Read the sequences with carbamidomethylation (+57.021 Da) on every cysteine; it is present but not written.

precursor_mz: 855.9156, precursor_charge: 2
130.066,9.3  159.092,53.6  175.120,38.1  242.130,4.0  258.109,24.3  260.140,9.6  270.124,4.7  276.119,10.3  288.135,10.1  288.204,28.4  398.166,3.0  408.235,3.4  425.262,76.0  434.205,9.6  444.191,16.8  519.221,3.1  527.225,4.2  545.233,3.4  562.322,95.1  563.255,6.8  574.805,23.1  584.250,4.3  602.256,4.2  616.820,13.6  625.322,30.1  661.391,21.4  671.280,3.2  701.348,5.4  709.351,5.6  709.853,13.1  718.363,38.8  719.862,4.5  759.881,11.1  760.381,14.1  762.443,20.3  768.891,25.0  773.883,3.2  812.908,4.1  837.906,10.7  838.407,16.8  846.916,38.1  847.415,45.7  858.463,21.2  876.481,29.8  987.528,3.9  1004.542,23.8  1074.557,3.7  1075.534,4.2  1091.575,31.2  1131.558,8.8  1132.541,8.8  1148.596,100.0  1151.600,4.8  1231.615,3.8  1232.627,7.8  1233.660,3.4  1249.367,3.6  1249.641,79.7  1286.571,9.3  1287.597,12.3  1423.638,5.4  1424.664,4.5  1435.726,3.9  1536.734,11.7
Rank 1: SSTWTGSQNTVHHIR (very high, 99%)
Formula: C72H111N25O24; From protein: Zinc finger protein 114 (ZNF114, Q8NC26); Location: 197-211; Protein's organism: Homo sapiens; Neutral mass: 1709.817 Da; Order not fixed by the main ion series: none
Annotated peaks: 175.120 [y1], 288.204 [y2], 425.262 [y3], 562.322 [y4], 661.391 [y5], 762.443 [y6], 876.481 [y7], 1004.542 [y8], 1091.575 [y9], 1148.596 [y10], 574.805 [y10(2+)], 1249.641 [y11], 625.322 [y11(2+)], 1435.726 [y12], 718.363 [y12(2+)], 768.891 [y13(2+)], 276.119 [b3], 563.255 [b5], 1286.571 [b12], 1423.638 [b13], 1536.734 [b14], 408.235 [y3-17], 858.463 [y7-18], 987.528 [y8-17], 1074.557 [y9-17], 1131.558 [y10-17], 1232.627 [y11-17], 616.820 [y11-17(2+)], 709.351 [y12-18(2+)], 709.853 [y12-17(2+)], 759.881 [y13-18(2+)], 760.381 [y13-17(2+)], 258.109 [b3-18], 444.191 [b4-18], 545.233 [b5-18], 602.256 [b6-18], 846.916 [precursor-18(2+)], 847.415 [precursor-17(2+)], 260.140 [internal-TW-28], 270.124 [internal-TW-18], 288.135 [internal-TW], 159.092 [imm W]

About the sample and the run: The material is from Homo sapiens. The sample was digested using trypsin. Acquired with HCD fragmentation.